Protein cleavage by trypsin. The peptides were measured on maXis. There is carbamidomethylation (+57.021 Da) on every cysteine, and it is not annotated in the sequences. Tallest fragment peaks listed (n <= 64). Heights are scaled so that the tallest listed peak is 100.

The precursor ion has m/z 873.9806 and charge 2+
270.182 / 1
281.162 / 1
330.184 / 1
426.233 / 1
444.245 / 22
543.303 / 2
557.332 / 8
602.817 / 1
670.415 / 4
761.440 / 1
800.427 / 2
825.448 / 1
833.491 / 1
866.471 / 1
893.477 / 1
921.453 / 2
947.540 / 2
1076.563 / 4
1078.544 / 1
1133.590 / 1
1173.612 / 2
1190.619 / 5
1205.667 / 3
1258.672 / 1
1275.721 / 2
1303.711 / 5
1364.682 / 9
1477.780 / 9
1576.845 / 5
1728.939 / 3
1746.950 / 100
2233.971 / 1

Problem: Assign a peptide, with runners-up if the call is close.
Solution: {"VAVLCKENYLLPEAK": 0.99}

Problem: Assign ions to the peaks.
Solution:
parent	1746.950
y4	444.245
y12	1477.780
y11	1364.682
y5	557.332
b11	1303.711
y13	1576.845
b10	1190.619
y6	670.415
y9	1076.563
b7	800.427
b10-NH3	1173.612
a11	1275.721
b5	543.303
y4-H2O	426.233
y7	833.491
b3	270.182